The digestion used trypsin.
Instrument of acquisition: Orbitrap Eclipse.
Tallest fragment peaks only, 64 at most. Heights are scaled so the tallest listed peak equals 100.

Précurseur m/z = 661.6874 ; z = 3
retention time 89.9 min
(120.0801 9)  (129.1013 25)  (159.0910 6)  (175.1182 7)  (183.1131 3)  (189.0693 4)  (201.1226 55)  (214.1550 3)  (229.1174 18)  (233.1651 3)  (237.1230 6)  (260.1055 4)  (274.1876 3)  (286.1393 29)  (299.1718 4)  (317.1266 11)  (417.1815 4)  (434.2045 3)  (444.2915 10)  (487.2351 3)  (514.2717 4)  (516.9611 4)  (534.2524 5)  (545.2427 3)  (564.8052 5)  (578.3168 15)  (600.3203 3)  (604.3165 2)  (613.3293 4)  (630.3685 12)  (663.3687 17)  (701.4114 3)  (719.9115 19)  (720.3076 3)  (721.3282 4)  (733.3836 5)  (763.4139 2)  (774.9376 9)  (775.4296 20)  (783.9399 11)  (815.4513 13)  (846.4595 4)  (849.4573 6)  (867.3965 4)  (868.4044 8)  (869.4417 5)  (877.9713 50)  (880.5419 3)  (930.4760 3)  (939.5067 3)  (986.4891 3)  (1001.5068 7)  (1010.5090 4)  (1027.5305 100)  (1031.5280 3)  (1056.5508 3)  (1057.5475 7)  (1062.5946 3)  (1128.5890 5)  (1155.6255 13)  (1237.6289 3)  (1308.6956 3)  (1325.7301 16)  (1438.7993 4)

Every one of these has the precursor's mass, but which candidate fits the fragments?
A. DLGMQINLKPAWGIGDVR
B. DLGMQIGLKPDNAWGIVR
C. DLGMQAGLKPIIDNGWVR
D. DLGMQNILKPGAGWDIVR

Candidate B. Matches among the b and y ions: 13 for A, 22 for B, 11 for C and 11 for D.

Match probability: 99%
Interpreted peaks:
159.0910,Imm-W
175.1182,y1
189.0693,int GM
201.1226,a2
229.1174,b2
260.1055,int MQ
274.1876,y2
286.1393,b3
299.1718,int QIG
317.1266,int GMQ
417.1815,b4
444.2915,y4
514.2717,y9^2+
545.2427,b5
578.3168,y10^2+
630.3685,y5
663.3687,y12^2+
701.4114,y6
719.9115,y13^2+
774.9376,y14-H2O^2+
775.4296,y14-NH3^2+
783.9399,y14^2+
815.4513,y7
849.4573,y15^2+
877.9713,y16^2+
930.4760,y8
939.5067,b9-NH3
1010.5090,y9-NH3
1027.5305,y9
1155.6255,y10
1308.6956,y12-NH3
1325.7301,y12
1438.7993,y13